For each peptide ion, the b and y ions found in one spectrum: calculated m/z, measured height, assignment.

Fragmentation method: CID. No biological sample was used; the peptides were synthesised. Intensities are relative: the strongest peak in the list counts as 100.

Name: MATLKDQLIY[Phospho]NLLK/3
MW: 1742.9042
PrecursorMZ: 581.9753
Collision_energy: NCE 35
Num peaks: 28
203.085 10 b2
244.166 3 y4++
260.197 3 y2
304.133 2 b3
373.281 2 y3
394.702 3 b7++
417.217 2 b4
422.222 19 y6++
451.244 6 b8++
478.764 11 y7++
487.324 9 y4
507.786 9 b9++
542.794 3 y8++
600.307 3 y9++
629.301 1 b10++
660.339 2 b6
664.355 19 y10++
686.323 3 b11++
720.897 22 y11++
730.354 28 y5
742.865 8 b12++
771.421 100 y12++
788.397 6 b7
799.407 17 b13++
806.939 62 y13++
843.438 21 y6
901.481 7 b8
956.522 2 y7

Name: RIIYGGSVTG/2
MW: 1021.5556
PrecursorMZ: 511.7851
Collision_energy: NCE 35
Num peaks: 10
177.087 10 y2
383.277 7 b3
423.745 10 b8++
474.269 100 b9++
477.230 2 y6
546.340 4 b4
640.294 7 y7
660.383 2 b6
747.415 4 b7
846.483 41 b8

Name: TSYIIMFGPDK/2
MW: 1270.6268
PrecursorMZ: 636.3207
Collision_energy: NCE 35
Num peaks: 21
189.087 4 b2
262.140 2 y2
352.150 23 b3
359.193 18 y3
416.214 55 y4
460.749 1 y8++
465.234 32 b4
542.281 44 y9++
563.282 36 y5
578.318 23 b5
585.797 3 y10++
694.323 61 y6
709.359 15 b6
807.407 100 y7
856.427 25 b7
913.449 14 b8
920.491 45 y8
1010.502 2 b9
1083.554 47 y9
1125.529 5 b10
1170.586 1 y10

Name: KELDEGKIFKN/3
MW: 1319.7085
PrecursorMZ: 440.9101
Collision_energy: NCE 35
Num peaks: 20
133.061 3 y1
186.118 5 b3++
243.632 5 b4++
261.156 10 y2
325.205 3 y5++
353.716 100 y6++
371.229 3 b3
400.711 13 b7++
408.224 14 y3
418.237 65 y7++
457.253 3 b8++
486.256 36 b4
521.308 17 y4
530.787 5 b9++
532.293 19 y9++
594.835 24 b10++
596.814 56 y10++
615.298 19 b5
672.320 3 b6
800.415 3 b7

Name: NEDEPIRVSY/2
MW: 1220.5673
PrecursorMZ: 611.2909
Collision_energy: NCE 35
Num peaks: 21
182.081 6 y1
244.093 23 b2
269.113 23 y2
359.120 13 b3
367.713 2 y6++
368.182 6 y3
427.704 4 b7++
477.238 11 b8++
488.162 44 b4
520.754 47 b9++
524.283 33 y4
554.269 4 y9++
585.215 4 b5
637.367 3 y5
698.299 13 b6
734.420 100 y6
854.400 17 b7
863.462 20 y7
953.469 39 b8
978.489 53 y8
1040.501 16 b9

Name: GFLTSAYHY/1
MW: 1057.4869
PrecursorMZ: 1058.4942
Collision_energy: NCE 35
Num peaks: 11
319.140 15 y2
419.229 3 b4
482.203 18 y3
553.241 7 y4
577.298 4 b6
640.273 12 y5
740.361 9 b7
741.320 15 y6
854.404 12 y7
877.420 100 b8
1001.473 1 y8

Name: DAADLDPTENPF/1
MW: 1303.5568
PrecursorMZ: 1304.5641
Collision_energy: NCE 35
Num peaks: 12
486.219 1 b5
601.246 4 b6
698.299 1 b7
704.325 36 y6
799.347 5 b8
819.352 9 y7
928.389 42 b9
932.436 3 y8
1042.432 100 b10
1047.463 3 y9
1118.500 4 y10
1139.485 6 b11

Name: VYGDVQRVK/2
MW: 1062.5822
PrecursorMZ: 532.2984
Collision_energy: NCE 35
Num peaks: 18
246.181 4 y2
263.139 14 b2
315.208 8 y5++
320.160 4 b3
372.722 9 y6++
401.233 41 y7++
402.282 25 y3
409.711 5 b7++
435.187 22 b4
459.246 9 b8++
482.764 100 y8++
629.409 43 y5
662.314 2 b6
744.436 11 y6
801.458 96 y7
818.416 18 b7
917.484 23 b8
964.521 8 y8